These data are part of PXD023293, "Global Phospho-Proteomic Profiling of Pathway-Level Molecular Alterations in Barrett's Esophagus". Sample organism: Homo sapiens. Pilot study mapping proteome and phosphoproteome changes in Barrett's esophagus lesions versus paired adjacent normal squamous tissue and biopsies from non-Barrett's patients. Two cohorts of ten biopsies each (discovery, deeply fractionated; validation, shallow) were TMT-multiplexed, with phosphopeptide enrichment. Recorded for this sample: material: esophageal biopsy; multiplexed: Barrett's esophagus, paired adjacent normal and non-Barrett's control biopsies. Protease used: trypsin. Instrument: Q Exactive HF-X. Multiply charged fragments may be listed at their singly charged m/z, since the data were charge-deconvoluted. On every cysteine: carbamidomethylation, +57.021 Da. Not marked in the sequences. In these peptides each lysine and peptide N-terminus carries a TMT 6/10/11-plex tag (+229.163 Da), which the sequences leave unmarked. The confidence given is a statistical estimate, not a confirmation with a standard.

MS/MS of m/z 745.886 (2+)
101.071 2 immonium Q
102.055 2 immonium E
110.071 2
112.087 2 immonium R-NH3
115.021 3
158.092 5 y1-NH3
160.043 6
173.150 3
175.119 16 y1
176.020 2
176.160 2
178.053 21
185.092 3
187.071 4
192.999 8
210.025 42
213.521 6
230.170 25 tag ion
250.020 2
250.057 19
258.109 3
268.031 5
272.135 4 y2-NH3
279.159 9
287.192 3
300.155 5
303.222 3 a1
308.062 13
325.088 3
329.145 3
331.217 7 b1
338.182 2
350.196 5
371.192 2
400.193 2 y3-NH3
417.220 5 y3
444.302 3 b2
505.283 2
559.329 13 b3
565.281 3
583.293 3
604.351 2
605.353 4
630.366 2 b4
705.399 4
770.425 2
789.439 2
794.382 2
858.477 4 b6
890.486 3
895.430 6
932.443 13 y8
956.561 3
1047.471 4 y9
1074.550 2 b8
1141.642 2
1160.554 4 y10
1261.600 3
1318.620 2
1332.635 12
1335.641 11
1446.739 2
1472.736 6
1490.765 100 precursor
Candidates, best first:
- TLDADISEQNR (0.99)
Modifications: only the fixed ones
Calculated monoisotopic mass: 1489.7575 Da
Share of listed intensity explained: 47%
Bonds covered: 7 of 10
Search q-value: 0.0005
Source protein: Protocadherin Fat 2 (FAT2, Q9NYQ8)
Precursor neutral mass: 1489.757 Da